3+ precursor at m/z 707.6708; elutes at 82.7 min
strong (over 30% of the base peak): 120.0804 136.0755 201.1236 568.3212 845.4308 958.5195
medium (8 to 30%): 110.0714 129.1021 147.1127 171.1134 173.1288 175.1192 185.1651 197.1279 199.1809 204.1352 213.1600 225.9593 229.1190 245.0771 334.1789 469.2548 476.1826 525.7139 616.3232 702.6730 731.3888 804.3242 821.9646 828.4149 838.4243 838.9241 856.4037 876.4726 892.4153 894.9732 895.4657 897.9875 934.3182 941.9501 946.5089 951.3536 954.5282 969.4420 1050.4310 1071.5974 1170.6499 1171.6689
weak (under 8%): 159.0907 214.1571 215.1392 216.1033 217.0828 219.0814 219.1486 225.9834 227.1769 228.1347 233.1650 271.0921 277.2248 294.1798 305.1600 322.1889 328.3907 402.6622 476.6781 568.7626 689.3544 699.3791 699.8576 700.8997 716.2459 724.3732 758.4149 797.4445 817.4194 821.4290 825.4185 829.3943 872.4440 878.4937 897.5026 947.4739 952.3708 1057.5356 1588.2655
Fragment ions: y6 = 845.4308, y7 = 958.5195, Y immonium = 136.0755, F immonium = 120.0804, a2 = 201.1236, y4 = 568.3212, y5 = 731.3888, y8 = 1071.5974, y3 = 469.2548, b9 = 1050.4310, int. LI-CO = 199.1809, y1 = 175.1192, b8 = 951.3536, b2 = 229.1190, int. VL-CO = 185.1651, int. VL = 213.1600, b7 = 804.3242, b8-NH3 = 934.3182, y9 = 1170.6499, y6-NH3 = 828.4149, int. LN = 228.1347, b6-NH3 = 716.2459, y2 = 322.1889, int. LI = 227.1769, int. M(+15.99)A = 219.0814, y2-NH3 = 305.1600
Peptide matches:
- DLNNEM(+15.99)AM(+15.99)VLINYVFFR [probable]
Modified residues: oxidation on M6 and oxidation on M8 | Elemental formula: C95H145N23O28S2 | Theoretical neutral mass: 2120.0071 Da | Error: -7.8 ppm | Order not fixed by the main ion series: D1-L2, N3-A7

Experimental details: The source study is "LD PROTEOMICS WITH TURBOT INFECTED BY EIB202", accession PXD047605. Derived from Scophthalmus maximus. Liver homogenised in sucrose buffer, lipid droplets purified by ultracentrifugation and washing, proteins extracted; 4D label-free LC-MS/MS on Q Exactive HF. Conditions of this sample: material: liver lipid droplets; time: 48 hours post-injection; treatment: PBS injection (control). Digestion protease: trypsin. Instrument: Q Exactive HF, HCD.